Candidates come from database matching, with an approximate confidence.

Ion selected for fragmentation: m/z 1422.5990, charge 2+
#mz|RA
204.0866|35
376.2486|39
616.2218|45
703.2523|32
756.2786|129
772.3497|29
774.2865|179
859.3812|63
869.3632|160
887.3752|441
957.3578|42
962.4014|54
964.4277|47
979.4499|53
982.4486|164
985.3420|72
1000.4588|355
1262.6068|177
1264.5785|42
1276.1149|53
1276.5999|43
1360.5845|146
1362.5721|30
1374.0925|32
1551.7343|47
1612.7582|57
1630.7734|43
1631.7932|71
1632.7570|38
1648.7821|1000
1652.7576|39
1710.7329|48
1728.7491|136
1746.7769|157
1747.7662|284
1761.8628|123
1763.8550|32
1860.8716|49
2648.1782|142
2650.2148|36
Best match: DSGS[Phospho]DTASAIIPSTTPSVDSDDES[Phospho]VVK[Label:2H(4)], probability 25% / DS[Phospho]GSDTASAIIPSTTPSVDSDDES[Phospho]VVK[Label:2H(4)], probability 20% / DSGSDTAS[Phospho]AIIPSTTPSVDSDDES[Phospho]VVK[Label:2H(4)], probability 15% / DSGSDT[Phospho]ASAIIPSTTPSVDSDDES[Phospho]VVK[Label:2H(4)], probability 10%
The fragments leave the site open.
Identified fragments under the best match: b7-H3PO4 (616.2218); b8-H3PO4 (703.2523); b9-H3PO4 (774.2865); b10-H3PO4 (887.3752); a10 (957.3578); y8 (962.4014); y9-H3PO4 (979.4499); b10 (985.3420); b11-H3PO4 (1000.4588); y12-H3PO4 (1262.6068); y12 (1360.5845); y15-H3PO4 (1551.7343); y16-H3PO4 (1648.7821); y16-H2O (1728.7491); y16 (1746.7769); y16 13C (1747.7662); y17-H3PO4 (1761.8628)

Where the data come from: The analysed material came from Homo sapiens. Protein digestion was performed with trypsin. Analysis was carried out on Q Exactive HF-X. The peak lists were processed by MaxQuant, which moves fragments of known charge to their 1+ m/z.